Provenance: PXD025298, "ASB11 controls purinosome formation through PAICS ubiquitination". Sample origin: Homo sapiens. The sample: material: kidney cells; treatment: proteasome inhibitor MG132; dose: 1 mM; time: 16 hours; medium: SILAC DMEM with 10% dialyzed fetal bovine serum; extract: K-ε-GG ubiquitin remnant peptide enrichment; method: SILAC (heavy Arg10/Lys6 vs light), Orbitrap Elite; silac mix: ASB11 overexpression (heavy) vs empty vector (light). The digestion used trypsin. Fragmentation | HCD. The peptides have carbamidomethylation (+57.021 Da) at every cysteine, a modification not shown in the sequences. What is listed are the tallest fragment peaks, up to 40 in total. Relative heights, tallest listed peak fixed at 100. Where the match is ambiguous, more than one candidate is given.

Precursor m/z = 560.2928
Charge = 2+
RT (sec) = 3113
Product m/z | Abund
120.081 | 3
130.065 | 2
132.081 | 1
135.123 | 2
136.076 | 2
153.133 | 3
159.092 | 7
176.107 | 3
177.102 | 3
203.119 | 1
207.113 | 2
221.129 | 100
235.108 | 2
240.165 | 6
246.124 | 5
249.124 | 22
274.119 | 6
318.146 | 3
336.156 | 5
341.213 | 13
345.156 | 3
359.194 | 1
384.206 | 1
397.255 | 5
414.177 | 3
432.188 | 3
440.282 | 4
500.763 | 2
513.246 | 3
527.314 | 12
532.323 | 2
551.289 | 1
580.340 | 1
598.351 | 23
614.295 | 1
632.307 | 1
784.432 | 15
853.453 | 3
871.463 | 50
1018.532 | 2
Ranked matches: {"TFSWASVTSK[Label:13C(6)]": "firm, 99%"}
Modified residues: a heavy SILAC label on K10; Chemical formula: C45[13C]6H76N12O16; Calculated mass: 1118.5704 Da; Precursor error: +0.6 ppm; Backbone bonds with an ion: 9 of 9; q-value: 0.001; From protein: Ras GTPase-activating protein-binding protein 1 (G3BP1, Q13283); Location: 248-257; Observed mass: 1118.571 Da
Annotation: 153.133 (y1+), 240.165 (y2+), 341.213 (y3+), 440.282 (y4+), 527.314 (y5+), 598.351 (y6+), 784.432 (y7+), 871.463 (y8+), 1018.532 (y9+), 249.124 (b2+), 336.156 (b3+), 135.123 (y1-H2O+), 580.340 (y6-H2O+), 384.206 (y7-NH3++), 853.453 (y8-H2O+), 500.763 (y9-H2O++), 318.146 (b3-H2O+), 221.129 (a2+), 551.289 (p-H2O++), 207.113 (FS-CO internal), 235.108 (FS internal), 246.124 (SW-CO internal), 274.119 (SW internal), 345.156 (SWA internal), 359.194 (ASVT internal), 432.188 (SWAS internal), 120.081 (Imm-F), 159.092 (Imm-W)